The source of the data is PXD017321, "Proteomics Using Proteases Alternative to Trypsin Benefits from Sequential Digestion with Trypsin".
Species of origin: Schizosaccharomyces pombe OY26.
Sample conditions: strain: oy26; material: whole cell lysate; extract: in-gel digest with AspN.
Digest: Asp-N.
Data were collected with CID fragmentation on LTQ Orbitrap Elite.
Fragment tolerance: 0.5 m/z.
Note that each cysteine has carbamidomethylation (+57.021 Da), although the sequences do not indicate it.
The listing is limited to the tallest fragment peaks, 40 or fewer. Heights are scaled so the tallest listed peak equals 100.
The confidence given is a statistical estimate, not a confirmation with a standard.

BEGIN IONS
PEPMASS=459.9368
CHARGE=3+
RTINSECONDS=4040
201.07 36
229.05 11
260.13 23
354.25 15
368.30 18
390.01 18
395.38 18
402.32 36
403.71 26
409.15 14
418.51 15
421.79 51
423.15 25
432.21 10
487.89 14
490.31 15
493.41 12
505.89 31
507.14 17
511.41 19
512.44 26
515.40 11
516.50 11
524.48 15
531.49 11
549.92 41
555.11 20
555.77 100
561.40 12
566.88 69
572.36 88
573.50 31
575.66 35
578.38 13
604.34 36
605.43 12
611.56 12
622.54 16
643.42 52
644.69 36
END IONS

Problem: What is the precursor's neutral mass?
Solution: 1376.789 Da; that is (m/z − 1.00728) times 3.

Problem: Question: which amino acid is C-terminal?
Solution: R (arginine).

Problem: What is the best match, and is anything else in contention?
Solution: DLQKHLAGLLNR
Conf.: 99%

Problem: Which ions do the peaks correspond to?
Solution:
- 402.32: y3
- 515.40: y4
- 572.36: y5
- 643.42: y6
- 511.41: y9++
- 575.66: y10++
- 421.79: y11+++
- 229.05: b2
- 622.54: b5
- 368.30: b6++
- 403.71: b7++
- 432.21: b8++
- 604.34: b5-H2O
- 201.07: a2
- 573.50: y5 iso1
- 605.43: b5-H2O iso1

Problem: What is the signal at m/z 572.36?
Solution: The ion y5 gives the peak at m/z 572.36; it corresponds to the last 5 residues (GLLNR), charge 1+.

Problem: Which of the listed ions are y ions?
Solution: y3, y4, y5, y6, y9, y10 and y11.

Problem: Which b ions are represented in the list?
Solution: b2, b5, b6, b7 and b8.

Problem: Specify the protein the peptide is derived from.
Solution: Ubiquitin carboxyl-terminal hydrolase 15 (ubp15, Q9UTT1), residues 632 to 643.